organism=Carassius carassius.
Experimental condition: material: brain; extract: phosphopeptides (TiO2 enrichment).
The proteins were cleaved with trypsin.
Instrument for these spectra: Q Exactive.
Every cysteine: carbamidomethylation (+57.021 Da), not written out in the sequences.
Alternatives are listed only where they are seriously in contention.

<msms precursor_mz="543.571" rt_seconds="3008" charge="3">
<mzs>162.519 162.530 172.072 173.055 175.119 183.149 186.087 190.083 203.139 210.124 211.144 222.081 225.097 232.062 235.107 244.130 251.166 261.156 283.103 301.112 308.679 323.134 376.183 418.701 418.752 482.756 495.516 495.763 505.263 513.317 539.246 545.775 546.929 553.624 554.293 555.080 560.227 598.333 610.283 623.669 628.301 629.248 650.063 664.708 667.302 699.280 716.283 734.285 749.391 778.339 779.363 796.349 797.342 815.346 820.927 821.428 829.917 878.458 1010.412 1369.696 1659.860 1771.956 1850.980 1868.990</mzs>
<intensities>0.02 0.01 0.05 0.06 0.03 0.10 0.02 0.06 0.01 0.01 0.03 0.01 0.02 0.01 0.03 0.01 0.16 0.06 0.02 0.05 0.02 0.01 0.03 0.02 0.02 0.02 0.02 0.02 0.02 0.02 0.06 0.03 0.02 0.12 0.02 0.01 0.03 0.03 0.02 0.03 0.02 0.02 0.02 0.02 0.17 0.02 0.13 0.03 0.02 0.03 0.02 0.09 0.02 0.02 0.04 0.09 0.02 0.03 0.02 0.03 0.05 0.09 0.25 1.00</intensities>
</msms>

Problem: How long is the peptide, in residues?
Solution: The peptide is 15 residues long.

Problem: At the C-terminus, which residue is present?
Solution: Lysine [K].

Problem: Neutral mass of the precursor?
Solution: 1627.691 Da = 3 × (m/z − 1.00728).

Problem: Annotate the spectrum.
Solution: y2 261.156; y3 376.183; y4 539.246; y5 610.283; y6 667.302; y7 796.349; b2 225.097; b5 560.227; b7 734.285; y2-17 244.130; y7-18 778.339; b6-18 629.248; b7-18 716.283; b8-18 815.346

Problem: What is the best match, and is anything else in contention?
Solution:
  SHGMFSSVEGAYDNK (99%)